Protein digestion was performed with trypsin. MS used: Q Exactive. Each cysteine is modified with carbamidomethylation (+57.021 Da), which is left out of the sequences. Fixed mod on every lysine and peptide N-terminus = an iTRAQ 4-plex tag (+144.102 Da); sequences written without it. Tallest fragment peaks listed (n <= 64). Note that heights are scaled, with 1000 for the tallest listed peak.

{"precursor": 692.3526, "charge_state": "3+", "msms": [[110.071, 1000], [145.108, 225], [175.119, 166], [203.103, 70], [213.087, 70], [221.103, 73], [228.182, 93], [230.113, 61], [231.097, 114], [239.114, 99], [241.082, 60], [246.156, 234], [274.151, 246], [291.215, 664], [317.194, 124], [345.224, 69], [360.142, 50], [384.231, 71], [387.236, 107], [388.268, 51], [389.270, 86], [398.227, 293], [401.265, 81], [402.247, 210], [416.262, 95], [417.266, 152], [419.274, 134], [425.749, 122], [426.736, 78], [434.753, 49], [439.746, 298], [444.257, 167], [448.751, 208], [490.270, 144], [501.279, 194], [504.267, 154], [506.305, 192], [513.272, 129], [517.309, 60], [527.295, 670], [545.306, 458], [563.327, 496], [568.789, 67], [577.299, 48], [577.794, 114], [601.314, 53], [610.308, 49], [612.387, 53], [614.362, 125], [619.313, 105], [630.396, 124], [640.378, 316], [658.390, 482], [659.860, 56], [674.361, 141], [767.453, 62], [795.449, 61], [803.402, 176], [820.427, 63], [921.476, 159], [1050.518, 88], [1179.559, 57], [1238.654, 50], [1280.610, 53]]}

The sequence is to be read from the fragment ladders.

Precursor (3+) at m/z 692.3526: neutral mass 2074.036 Da.

From a start of water plus a proton (19.018), the y ions read from the C-terminal end:
y1 291.215: +272.197 = K(+144.10)
y2 419.274: +128.059 = Q
y3 506.305: +87.031 = S
y4 563.327: +57.022 = G
y6 820.427: +257.100 = possibly A + W, or C(+57.02) + P, or E + Q
y7 921.476: +101.049 = T
y8 1050.518: +129.042 = E
y9 1179.559: +129.041 = E
y10 1280.610: +101.051 = T
What is left from the last y ion to MH+: 794.43 = an unassigned stretch

b ladder (N-terminus first), start = proton (1.007):
b1 274.151: +273.144 = E with the terminal +144.10
b2 387.236: +113.085 = L/I
b3 444.257: +57.021 = G
b4 545.306: +101.049 = T
b5 658.390: +113.084 = L/I
b6 795.449: +137.059 = H

These steps get as far as ELGTLHTEET[gap 257.100]GSQK, leaving the gaps open. Read L as L or I.

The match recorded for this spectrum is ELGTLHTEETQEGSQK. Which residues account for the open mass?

QE weighs 257.101, for the gap of 257.100.
Its calculated mass is 2074.042 Da, and the precursor gives 2074.036.

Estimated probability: 99%
Assignments:
Imm-H: 110.071
cleaved tag: 145.108
internal TE-CO: 203.103
internal TE-H2O: 213.087
internal HT-H2O: 221.103
internal TQ: 230.113
internal TE: 231.097
internal HT: 239.114
a1: 246.156
b1: 274.151
y1: 291.215
internal TEE: 360.142
b2: 387.236
b6 2+: 398.227
y2-H2O: 401.265
y2-NH3: 402.247
a3: 416.262
y2: 419.274
b7-H2O 2+: 439.746
b3: 444.257
b7 2+: 448.751
b8-H2O 2+: 504.267
y3: 506.305
b8 2+: 513.272
a4: 517.309
b4-H2O: 527.295
b4: 545.306
y4: 563.327
b9-H2O 2+: 568.789
b9 2+: 577.794
b10-H2O 2+: 619.313
a5: 630.396
b5-H2O: 640.378
b5: 658.390
y5-H2O: 674.361
a6: 767.453
b6: 795.449
y6-NH3: 803.402
y6: 820.427
y7: 921.476
y8: 1050.518
y9: 1179.559
y10: 1280.610